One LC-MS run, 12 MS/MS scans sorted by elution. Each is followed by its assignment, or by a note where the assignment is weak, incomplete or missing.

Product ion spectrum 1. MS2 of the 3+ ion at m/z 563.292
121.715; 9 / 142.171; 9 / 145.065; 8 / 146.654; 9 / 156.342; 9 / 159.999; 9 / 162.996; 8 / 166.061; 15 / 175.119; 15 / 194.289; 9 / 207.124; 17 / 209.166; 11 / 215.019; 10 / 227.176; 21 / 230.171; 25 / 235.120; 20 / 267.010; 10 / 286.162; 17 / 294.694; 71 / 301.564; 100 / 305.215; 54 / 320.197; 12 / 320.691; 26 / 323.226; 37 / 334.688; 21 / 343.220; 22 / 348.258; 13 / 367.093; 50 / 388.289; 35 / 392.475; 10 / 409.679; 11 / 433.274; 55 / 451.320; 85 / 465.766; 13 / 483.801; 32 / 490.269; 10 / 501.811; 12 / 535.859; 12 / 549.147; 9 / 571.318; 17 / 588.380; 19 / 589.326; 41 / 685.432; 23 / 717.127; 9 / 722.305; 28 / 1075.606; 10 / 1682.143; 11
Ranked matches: {"(+304.21)-QSS(+79.97)PAM(+15.99)PHK(+304.21) with an M+1 precursor": 0.45, "(+304.21)-QS(+79.97)SPAM(+15.99)PHK(+304.21) with an M+1 precursor": 0.15, "another sequence or form": 0.40}
Too few site-determining ions to place the modification firmly.
Annotated peaks, taking the likeliest candidate: 451.320 [y1], 588.380 [y2], 294.694 [y2²⁺], 685.432 [y3], 343.220 [y3²⁺], 433.274 [b1], 589.326 [b3-H3PO4], 305.215 [whole tag]

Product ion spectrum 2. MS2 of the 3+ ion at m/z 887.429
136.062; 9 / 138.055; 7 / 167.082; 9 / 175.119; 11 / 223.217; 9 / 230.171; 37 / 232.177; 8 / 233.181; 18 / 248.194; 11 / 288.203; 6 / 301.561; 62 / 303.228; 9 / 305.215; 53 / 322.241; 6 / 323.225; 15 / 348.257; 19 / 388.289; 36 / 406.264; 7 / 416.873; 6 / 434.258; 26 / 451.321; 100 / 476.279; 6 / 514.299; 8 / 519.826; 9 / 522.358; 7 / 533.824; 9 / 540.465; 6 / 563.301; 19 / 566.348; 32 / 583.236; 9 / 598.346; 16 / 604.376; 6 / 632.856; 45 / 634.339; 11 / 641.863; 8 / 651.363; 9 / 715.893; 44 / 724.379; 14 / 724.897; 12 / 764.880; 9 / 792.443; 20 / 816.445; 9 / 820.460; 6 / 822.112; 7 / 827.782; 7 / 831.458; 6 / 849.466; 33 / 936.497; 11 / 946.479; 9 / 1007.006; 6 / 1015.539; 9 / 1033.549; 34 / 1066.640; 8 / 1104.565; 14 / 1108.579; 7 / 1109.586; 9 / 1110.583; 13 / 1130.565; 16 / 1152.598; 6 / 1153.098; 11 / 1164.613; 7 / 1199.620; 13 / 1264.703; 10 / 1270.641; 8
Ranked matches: {"(+304.21)-EEAK(+304.21)ES(+79.97)PS(+79.97)PSGPEDK(+304.21) with an M+1 precursor": 0.99}
PTMs: a TMTpro tag on the N-terminus, a TMTpro tag on K4, phosphorylation on S6, phosphorylation on S8 and a TMTpro tag on K15
Matched intensity: 47%
Annotated peaks: 451.321 [y1], 566.348 [y2], 792.443 [y4], 849.466 [y5], 936.497 [y6], 1033.549 [y7], 434.258 [b1], 563.301 [b2], 634.339 [b3], 1066.640 [b4], 533.824 [b4²⁺], 598.346 [b5²⁺], 831.458 [y5-H2O], 1015.539 [y7-H2O], 1199.620 [y9-H3PO4], 1264.703 [b6-H3PO4], 632.856 [b6-H3PO4²⁺], 764.880 [b8-H3PO4²⁺], 406.264 [a1], 583.236 [PSGPED internal], 305.215 [whole tag]

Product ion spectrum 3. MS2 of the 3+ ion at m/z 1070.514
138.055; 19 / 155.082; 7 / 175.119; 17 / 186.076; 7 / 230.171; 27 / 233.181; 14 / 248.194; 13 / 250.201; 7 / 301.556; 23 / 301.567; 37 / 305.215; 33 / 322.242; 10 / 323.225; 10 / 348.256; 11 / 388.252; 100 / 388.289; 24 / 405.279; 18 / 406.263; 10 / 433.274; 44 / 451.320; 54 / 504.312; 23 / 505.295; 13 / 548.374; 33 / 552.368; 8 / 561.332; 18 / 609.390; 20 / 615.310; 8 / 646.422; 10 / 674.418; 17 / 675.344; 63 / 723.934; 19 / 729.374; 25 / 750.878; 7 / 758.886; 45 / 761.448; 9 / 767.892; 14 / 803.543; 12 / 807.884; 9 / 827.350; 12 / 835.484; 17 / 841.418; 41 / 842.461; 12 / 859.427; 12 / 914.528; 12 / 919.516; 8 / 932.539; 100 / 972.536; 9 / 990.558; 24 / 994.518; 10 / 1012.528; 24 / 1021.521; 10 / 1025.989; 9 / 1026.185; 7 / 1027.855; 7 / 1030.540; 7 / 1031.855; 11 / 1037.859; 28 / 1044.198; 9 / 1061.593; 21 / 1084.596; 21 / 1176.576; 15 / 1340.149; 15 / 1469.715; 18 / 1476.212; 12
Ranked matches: {"(+304.21)-QAGLSSAAAPFSSDS(+79.97)PRPTHPSPQSSTR with an M+1 precursor": 0.30, "(+304.21)-QAGLSSAAAPFSSDSPRPTHPS(+79.97)PQSSTR with an M+1 precursor": 0.25, "(+304.21)-QAGLSSAAAPFSSDSPRPT(+79.97)HPSPQSSTR with an M+1 precursor": 0.25, "another sequence or form": 0.20}
Too few site-determining ions to place the modification firmly.
Annotated peaks, taking the likeliest candidate: 175.119 [y1], 675.344 [y6], 859.427 [y8], 433.274 [b1], 504.312 [b2], 561.332 [b3], 674.418 [b4], 761.448 [b5], 919.516 [b7], 990.558 [b8], 1061.593 [b9], 841.418 [y8-H2O], 1176.576 [y11-H2O], 758.886 [y14-H3PO4²⁺], 972.536 [b8-H2O], 405.279 [a1], 646.422 [a4], 305.215 [whole tag]

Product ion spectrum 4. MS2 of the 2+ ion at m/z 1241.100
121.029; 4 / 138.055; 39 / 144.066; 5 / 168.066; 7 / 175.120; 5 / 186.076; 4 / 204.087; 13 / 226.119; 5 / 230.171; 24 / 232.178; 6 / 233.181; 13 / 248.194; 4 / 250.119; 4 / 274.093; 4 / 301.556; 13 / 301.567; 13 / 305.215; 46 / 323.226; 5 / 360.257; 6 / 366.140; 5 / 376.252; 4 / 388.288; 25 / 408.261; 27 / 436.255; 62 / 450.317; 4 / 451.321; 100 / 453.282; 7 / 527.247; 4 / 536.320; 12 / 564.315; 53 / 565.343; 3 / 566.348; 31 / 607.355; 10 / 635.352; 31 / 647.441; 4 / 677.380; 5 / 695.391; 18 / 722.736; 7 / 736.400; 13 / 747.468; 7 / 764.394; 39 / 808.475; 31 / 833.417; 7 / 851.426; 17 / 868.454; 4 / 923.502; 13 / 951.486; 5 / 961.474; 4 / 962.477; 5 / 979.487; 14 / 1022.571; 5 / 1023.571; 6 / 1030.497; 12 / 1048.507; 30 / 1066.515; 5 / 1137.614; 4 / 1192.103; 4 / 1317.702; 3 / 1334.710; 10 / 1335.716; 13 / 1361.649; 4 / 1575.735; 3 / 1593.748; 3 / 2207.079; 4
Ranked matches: {"(+304.21)-MQAESQS(+79.97)PTN(+0.98)VDLEDK(+304.21)": 0.70, "(+304.21)-MQAESQS(+79.97)PTNVDLEDK(+304.21) with an M+1 precursor": 0.20}
The 1 Da shift has two readings: isotope or deamidation.
Annotated peaks, taking the likeliest candidate: 451.321 [y1], 566.348 [y2], 695.391 [y3], 808.475 [y4], 923.502 [y5], 1022.571 [y6], 436.255 [b1], 564.315 [b2], 635.352 [b3], 764.394 [b4], 851.426 [b5], 979.487 [b6], 677.380 [y3-H2O], 833.417 [b5-H2O], 961.474 [b6-H2O], 1048.507 [b7-H3PO4], 1575.735 [b12-H3PO4], 408.261 [a1], 536.320 [a2], 607.355 [a3], 736.400 [a4], 951.486 [a6], 1192.103 [parent-H3PO4²⁺], 305.215 [whole tag], 1023.571 [y6 iso1]

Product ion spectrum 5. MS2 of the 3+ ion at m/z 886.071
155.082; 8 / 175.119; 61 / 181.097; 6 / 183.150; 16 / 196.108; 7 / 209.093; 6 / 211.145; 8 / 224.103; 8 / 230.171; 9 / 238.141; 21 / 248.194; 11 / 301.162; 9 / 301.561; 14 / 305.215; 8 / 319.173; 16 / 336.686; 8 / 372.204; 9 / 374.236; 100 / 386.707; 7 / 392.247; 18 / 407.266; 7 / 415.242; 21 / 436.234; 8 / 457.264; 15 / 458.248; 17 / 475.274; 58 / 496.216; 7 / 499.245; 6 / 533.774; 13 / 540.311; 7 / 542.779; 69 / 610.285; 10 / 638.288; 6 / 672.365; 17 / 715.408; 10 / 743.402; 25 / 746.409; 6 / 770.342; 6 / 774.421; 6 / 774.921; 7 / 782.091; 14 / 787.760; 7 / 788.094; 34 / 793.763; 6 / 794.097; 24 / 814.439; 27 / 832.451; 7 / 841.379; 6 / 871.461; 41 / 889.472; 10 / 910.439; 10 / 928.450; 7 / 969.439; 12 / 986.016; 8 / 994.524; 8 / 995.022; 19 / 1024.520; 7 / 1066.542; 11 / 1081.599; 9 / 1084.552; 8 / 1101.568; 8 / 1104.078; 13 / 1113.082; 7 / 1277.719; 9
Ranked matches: no reliable match

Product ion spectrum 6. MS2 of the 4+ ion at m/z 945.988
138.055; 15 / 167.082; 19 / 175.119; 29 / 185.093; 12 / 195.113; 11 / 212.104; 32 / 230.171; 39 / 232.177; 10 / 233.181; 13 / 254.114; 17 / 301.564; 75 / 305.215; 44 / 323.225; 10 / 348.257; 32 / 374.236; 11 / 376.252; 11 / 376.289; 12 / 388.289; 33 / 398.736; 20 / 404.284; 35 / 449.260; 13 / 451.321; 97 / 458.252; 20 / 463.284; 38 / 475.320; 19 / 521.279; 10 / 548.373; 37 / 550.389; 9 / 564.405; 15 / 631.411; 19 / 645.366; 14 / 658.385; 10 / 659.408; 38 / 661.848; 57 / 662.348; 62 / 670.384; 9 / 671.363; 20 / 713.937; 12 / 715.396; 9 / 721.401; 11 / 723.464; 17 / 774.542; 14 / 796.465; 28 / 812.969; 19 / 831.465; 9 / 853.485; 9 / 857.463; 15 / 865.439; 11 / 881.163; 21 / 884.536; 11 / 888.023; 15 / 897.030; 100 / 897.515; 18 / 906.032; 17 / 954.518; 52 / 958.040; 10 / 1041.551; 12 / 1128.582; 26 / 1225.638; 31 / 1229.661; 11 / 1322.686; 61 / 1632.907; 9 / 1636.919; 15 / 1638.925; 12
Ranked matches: {"(+304.21)-GTPVHTPK(+304.21)ES(+79.97)PAGTPNPTPPSSPSVGGVPWR with an M+1 precursor": 0.60, "(+304.21)-GTPVHTPK(+304.21)ESPAGT(+79.97)PN(+0.98)PTPPSSPSVGGVPWR": 0.30, "(+304.21)-GTPVHTPK(+304.21)ESPAGT(+79.97)PNPTPPSSPSVGGVPWR with an M+1 precursor": 0.05}
Annotated peaks, taking the likeliest candidate: 175.119 [y1], 458.252 [y3], 671.363 [y6], 857.463 [y8], 954.518 [y9], 1041.551 [y10], 521.279 [y10²⁺], 1128.582 [y11], 1225.638 [y12], 1322.686 [y13], 661.848 [y13²⁺], 463.284 [b2], 659.408 [b4], 796.465 [b5], 398.736 [b5²⁺], 897.515 [b6], 449.260 [b6²⁺], 713.937 [b8²⁺], 812.969 [b10-H3PO4²⁺], 631.411 [a4], 167.082 [PS-H2O internal], 185.093 [PS internal], 195.113 [PP internal], 212.104 [PN internal], 305.215 [whole tag], 662.348 [y13²⁺ iso1]

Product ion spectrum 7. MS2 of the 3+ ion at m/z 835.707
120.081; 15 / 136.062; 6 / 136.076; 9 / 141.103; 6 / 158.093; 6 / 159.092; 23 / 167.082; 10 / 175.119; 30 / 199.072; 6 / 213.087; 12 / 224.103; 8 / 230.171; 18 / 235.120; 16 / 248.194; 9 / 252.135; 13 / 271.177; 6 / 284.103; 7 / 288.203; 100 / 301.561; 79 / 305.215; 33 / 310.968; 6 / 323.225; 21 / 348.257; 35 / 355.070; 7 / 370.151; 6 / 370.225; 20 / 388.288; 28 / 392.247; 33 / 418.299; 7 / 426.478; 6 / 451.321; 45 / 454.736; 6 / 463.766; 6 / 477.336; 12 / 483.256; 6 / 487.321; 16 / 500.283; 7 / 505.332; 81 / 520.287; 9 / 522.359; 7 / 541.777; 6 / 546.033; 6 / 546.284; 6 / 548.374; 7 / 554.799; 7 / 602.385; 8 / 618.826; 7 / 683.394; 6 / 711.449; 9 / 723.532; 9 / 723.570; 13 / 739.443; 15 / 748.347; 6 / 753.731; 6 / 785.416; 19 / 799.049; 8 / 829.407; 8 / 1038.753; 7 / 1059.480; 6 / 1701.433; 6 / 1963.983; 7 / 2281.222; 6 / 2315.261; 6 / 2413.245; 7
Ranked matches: {"(+304.21)-SLPHWNS(+79.97)QSS(+79.97)MPSTPDLR with an M+1 precursor": 0.55, "(+304.21)-SLPHWNS(+79.97)QS(+79.97)SMPSTPDLR with an M+1 precursor": 0.45}
Too few site-determining ions to place the modification firmly.
Annotated peaks, taking the likeliest candidate: 175.119 [y1], 288.203 [y2], 500.283 [y4], 785.416 [y7], 392.247 [b1], 505.332 [b2], 602.385 [b3], 739.443 [b4], 370.225 [b4²⁺], 520.287 [b6²⁺], 158.093 [y1-NH3], 271.177 [y2-NH3], 483.256 [y4-NH3], 487.321 [b2-H2O], 554.799 [b7-H3PO4²⁺], 618.826 [b8-H3PO4²⁺], 477.336 [a2], 711.449 [a4], 213.087 [PD internal], 235.120 [PH internal], 159.092 [imm. W], 305.215 [whole tag]

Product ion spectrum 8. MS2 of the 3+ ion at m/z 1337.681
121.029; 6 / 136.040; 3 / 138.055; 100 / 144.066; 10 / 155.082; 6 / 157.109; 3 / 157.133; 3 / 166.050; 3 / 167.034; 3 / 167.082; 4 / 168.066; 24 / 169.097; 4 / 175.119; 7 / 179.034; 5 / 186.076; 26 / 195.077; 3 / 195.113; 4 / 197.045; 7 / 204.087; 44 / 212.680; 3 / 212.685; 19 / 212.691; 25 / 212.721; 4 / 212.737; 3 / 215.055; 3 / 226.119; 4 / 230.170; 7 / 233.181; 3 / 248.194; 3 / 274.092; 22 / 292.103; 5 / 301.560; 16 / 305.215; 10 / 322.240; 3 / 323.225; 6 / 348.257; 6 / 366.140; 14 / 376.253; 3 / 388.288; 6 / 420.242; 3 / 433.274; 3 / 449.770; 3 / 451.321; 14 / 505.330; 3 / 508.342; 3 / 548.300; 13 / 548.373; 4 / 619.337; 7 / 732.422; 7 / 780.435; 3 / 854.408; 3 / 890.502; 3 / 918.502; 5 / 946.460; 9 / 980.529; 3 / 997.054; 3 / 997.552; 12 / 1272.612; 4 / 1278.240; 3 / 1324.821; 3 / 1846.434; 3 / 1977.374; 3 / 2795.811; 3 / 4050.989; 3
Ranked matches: {"(+304.21)-QDALWIS(+79.97)TSSAGTGGAEPPALSPAPASPARPVSPAPGR with an M+2 precursor": 0.20, "(+304.21)-QDALWISTS(+79.97)SAGTGGAEPPALSPAPASPARPVSPAPGR with an M+2 precursor": 0.10, "(+304.21)-QDALWISTSS(+79.97)AGTGGAEPPALSPAPASPARPVSPAPGR with an M+2 precursor": 0.10, "(+304.21)-QDALWIST(+79.97)SSAGTGGAEPPALSPAPASPARPVSPAPGR with an M+2 precursor": 0.10, "another sequence or form": 0.50}
Too few site-determining ions to place the modification firmly.
Annotated peaks, taking the likeliest candidate: 175.119 [y1], 780.435 [y8], 997.054 [y21²⁺], 433.274 [b1], 548.300 [b2], 619.337 [b3], 732.422 [b4], 918.502 [b5], 157.109 [y1-H2O], 890.502 [a5], 305.215 [whole tag], 997.552 [y21²⁺ iso1]

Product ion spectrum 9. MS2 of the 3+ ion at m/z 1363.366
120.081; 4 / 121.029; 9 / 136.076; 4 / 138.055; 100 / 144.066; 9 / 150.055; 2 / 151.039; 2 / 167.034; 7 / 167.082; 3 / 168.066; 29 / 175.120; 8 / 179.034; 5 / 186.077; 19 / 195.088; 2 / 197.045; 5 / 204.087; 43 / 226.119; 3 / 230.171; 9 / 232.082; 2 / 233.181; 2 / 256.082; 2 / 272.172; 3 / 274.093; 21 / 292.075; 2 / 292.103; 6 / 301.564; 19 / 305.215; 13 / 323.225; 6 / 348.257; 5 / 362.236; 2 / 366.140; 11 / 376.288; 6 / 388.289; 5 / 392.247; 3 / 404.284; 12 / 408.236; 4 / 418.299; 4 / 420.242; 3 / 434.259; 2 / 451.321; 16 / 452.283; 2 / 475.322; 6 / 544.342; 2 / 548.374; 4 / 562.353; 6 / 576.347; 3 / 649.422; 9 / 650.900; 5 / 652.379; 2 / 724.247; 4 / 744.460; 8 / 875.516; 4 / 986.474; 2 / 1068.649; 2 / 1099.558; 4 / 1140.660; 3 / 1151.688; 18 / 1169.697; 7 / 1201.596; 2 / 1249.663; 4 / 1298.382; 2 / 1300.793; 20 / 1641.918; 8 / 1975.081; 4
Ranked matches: {"(+304.21)-VASLSPART(+79.97)PPAS(+79.97)LYHGYLPEN(+0.98)GVLRPEPTK(+304.21) with an M+1 precursor": 0.90}
PTMs: a TMTpro tag on the N-terminus, phosphorylation on T9, phosphorylation on S13, deamidation on N22 and a TMTpro tag on K31
Matched intensity: 25%
Annotated peaks: 451.321 [y1], 649.422 [y3], 875.516 [y5], 1300.793 [y9], 650.900 [y9²⁺], 1641.918 [y12], 1975.081 [y15], 404.284 [b1], 475.322 [b2], 562.353 [b3], 544.342 [b3-H2O], 744.460 [b5-H2O], 1068.649 [b8-H2O], 1169.697 [b9-H3PO4], 1249.663 [b9-H2O], 376.288 [a1], 136.076 [imm. Y], 305.215 [whole tag]

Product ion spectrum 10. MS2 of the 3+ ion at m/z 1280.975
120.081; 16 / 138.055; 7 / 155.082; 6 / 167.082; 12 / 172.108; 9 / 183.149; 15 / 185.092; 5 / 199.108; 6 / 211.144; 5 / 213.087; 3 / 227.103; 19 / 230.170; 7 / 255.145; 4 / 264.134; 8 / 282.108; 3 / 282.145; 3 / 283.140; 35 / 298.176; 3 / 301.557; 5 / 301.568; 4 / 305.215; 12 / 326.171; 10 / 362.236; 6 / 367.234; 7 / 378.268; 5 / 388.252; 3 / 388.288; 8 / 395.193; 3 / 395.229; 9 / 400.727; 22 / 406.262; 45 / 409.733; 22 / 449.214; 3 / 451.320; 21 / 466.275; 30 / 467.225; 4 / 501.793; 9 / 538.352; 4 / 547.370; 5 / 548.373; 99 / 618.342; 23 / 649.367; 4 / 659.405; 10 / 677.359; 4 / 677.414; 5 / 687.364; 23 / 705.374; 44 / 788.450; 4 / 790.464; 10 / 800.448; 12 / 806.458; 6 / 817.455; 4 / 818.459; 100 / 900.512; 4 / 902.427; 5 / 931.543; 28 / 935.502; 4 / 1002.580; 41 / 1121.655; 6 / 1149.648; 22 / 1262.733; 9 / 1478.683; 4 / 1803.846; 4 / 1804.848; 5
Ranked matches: {"(+304.21)-TPDSLIAFIPGQPSPIPEVSEES(+79.97)EEEEPK(+304.21) with an M+1 precursor": 0.60, "(+304.21)-TPDSLIAFIPGQPSPIPEVS(+79.97)EESEEEEPK(+304.21) with an M+1 precursor": 0.35}
Too few site-determining ions to place the modification firmly.
Annotated peaks, taking the likeliest candidate: 451.320 [y1], 548.373 [y2], 677.414 [y3], 806.458 [y4], 935.502 [y5], 406.262 [b1], 618.342 [b3], 705.374 [b4], 818.459 [b5], 931.543 [b6], 1002.580 [b7], 1149.648 [b8], 1262.733 [b9], 659.405 [y3-H2O], 788.450 [y4-H2O], 1478.683 [y10-H3PO4], 1803.846 [y13-H3PO4], 902.427 [y13-H3PO4²⁺], 687.364 [b4-H2O], 800.448 [b5-H2O], 378.268 [a1], 790.464 [a5], 1121.655 [a8], 155.082 [PG internal], 167.082 [PS-H2O internal], 183.149 [IP-CO internal], 185.092 [PS internal], 199.108 [PE-CO internal], 211.144 [IP internal], 213.087 [PD internal], 227.103 [PE internal], 264.134 [PSP-H2O internal], 282.145 [PSP internal], 283.140 [PGQ internal], 298.176 [SPI internal], 326.171 [PEV internal], 395.229 [PSPI internal], 467.225 [PGQPS internal], 120.081 [imm. F], 305.215 [whole tag], 1804.848 [y13-H3PO4 iso1]

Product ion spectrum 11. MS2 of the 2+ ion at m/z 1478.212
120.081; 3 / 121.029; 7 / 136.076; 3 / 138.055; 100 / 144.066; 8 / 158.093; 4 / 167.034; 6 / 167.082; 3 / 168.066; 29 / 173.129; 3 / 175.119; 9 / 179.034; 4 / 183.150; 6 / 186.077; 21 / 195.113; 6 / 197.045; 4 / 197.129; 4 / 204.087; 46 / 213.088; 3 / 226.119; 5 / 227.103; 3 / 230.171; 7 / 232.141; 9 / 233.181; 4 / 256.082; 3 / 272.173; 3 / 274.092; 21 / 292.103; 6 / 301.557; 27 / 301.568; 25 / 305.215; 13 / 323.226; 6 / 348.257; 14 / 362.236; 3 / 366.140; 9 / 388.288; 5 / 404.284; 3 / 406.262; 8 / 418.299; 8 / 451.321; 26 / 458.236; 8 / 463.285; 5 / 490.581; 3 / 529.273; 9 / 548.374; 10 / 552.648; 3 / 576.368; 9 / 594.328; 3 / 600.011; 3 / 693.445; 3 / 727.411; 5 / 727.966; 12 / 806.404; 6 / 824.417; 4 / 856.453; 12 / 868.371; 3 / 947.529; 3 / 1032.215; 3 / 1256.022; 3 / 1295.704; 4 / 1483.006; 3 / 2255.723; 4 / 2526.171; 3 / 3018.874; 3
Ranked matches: {"[+304.2071]-TGLC[+58.0055]SPEDNSLT[+79.9663]PLLDEVVAPEGR with an M+1 precursor": 0.60, "[+304.2071]-TGLC[+58.0055]SPEDNS[+79.9663]LTPLLDEVVAPEGR with an M+1 precursor": 0.20, "[+304.2071]-TGLC[+58.0055]S[+79.9663]PEDNSLTPLLDEVVAPEGR with an M+1 precursor": 0.05}
Too few site-determining ions to place the modification firmly.
Annotated peaks, taking the likeliest candidate: 175.119 [y1], 232.141 [y2], 458.236 [y4], 529.273 [y5], 727.411 [y7], 856.453 [y8], 406.262 [b1], 463.285 [b2], 576.368 [b3], 824.417 [b5], 158.093 [y1-NH3], 806.404 [b5-H2O], 548.374 [a3], 305.215 [whole tag]

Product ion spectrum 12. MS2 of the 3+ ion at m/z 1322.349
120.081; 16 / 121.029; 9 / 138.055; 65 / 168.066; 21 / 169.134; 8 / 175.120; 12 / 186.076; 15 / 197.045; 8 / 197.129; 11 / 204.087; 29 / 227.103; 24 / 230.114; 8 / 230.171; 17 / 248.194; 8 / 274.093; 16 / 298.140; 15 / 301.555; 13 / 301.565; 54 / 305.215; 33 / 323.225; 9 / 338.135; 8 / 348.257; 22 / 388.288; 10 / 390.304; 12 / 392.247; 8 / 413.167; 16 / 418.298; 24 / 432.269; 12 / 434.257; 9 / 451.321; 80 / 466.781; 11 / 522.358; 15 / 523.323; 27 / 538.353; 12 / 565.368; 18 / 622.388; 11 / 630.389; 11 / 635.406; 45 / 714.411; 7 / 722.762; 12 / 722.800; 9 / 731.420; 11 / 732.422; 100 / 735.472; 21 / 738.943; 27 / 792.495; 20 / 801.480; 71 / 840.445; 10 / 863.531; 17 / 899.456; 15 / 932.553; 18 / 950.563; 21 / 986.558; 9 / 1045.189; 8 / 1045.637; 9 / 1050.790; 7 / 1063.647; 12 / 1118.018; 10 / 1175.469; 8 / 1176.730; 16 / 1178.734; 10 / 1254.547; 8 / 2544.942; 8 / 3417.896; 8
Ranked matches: {"(+304.21)-LFGLGASLLTQASTLM(+15.99)SVQPEADTQGQPS(+79.97)PSK(+304.21) with an M+1 precursor": 0.85, "another sequence or form": 0.15}
PTMs: a TMTpro tag on the N-terminus, oxidation on M16, phosphorylation on S29 and a TMTpro tag on K32
Matched intensity: 42%
Annotated peaks: 451.321 [y1], 538.353 [y2], 635.406 [y3], 899.456 [y5], 418.298 [b1], 565.368 [b2], 622.388 [b3], 735.472 [b4], 792.495 [b5], 863.531 [b6], 950.563 [b7], 1063.647 [b8], 1176.730 [b9], 801.480 [y5-H3PO4], 986.558 [y7-H3PO4], 932.553 [b7-H2O], 1045.637 [b8-H2O], 390.304 [a1], 298.140 [PEA internal], 413.167 [PEAD internal], 120.081 [imm. F], 305.215 [whole tag]

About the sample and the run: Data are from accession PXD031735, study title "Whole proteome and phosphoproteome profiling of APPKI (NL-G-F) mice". Organism: Mus musculus. Brain proteome and phosphoproteome of APP knock-in (NL-G-F) mice were profiled with TMT labelling and compared with wild type controls to understand molecular changes in amyloid pathology. Recorded for this sample: material: brain. Protease for the digest: trypsin. Mass spectrometer Q Exactive HF, fragmentation HCD.